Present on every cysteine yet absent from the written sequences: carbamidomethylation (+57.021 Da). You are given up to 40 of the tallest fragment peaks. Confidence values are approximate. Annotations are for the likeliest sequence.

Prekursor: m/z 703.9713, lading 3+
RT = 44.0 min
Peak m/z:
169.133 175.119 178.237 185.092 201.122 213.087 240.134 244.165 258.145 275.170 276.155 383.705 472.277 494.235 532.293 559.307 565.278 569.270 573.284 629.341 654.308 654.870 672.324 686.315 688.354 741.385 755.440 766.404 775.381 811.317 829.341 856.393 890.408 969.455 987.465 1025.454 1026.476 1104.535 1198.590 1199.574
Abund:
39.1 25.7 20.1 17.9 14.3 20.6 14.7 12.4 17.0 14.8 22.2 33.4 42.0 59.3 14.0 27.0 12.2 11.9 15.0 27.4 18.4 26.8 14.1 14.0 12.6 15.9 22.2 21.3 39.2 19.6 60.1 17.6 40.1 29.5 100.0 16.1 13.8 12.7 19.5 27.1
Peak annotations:
y2 +EK 276.155
y4 +PV 472.277
y5 +S 559.307
y6 +E 688.354
y7 +S 775.381
y8 +D 890.408
y9 +P 987.465
y9++ 494.235
y2-H2O 258.145
y9-H2O 969.455
b8-H3PO4 829.341
b10-H3PO4 1025.454
a3 244.165
int SP 185.092
int SL 201.122
int PD 213.087
ID: ASLS[Phospho]PM[Oxidation]DEPVPDSESPVEK (0.80) / AS[Phospho]LSPM[Oxidation]DEPVPDSESPVEK (0.10)
Too few site-determining ions to place the modification firmly.
Source protein: Microtubule-associated protein 1B (Map1b, P14873)
Position in protein: 1370-1388

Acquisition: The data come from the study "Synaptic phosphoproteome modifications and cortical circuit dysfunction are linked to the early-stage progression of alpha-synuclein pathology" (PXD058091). organism=Mus musculus. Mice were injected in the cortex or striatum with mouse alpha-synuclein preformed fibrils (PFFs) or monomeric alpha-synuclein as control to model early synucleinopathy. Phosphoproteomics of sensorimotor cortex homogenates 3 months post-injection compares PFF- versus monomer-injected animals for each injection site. The sample: strain: C57; material: sensorimotor cortex homogenate; treatment: monomeric alpha-synuclein (control); time: 3 months post-injection; extract: phosphopeptide enrichment (PolyMAC). The protease here was trypsin. Fragment spectra were generated by HCD and measured on Orbitrap Fusion Lumos.